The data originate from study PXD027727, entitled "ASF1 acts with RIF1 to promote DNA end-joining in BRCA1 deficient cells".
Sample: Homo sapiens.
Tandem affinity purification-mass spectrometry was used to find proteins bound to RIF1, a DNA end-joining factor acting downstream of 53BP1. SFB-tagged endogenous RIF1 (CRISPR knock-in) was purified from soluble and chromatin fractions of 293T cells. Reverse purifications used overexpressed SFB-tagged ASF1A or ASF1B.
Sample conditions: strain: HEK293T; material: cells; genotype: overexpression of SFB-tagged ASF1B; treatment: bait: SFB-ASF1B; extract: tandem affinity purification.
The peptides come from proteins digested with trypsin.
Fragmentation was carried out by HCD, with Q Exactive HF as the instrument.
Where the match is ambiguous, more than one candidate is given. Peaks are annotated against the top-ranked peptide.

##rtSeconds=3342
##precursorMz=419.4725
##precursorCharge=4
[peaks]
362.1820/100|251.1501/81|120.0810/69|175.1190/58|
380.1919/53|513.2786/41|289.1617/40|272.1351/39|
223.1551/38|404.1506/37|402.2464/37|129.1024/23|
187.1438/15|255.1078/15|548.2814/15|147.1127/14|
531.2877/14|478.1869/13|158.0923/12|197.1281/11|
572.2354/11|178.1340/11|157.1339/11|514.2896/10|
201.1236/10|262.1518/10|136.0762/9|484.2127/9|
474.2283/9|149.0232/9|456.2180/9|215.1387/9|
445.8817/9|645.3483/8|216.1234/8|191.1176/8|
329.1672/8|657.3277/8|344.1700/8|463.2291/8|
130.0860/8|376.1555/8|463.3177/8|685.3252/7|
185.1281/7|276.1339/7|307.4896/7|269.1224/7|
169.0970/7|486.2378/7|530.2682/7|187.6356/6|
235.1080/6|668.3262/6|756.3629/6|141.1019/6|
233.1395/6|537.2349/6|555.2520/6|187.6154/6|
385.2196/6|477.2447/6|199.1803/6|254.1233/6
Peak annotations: 120.0810: immonium F, 141.1019: internal PA-CO, 157.1339: internal AL-CO, 158.0923: y1-NH3, 169.0970: internal PA, 175.1190: y1, 185.1281: internal AL, 223.1551: a2, 233.1395: b2-H2O, 251.1501: b2, 272.1351: y2-NH3, 276.1339: internal FQ, 289.1617: y2, 376.1555: a3, 385.2196: y3-NH3, 402.2464: y3, 404.1506: b3, 513.2786: y4-H2O, 531.2877: y4, 572.2354: b5, 657.3277: a6, 685.3252: b6, 756.3629: b7
Peptide: HLEPALAFQLELNR plus an aluminium ion in place of three protons (+23.958 Da), site not determined (90%)
Measured neutral mass: 1673.861 Da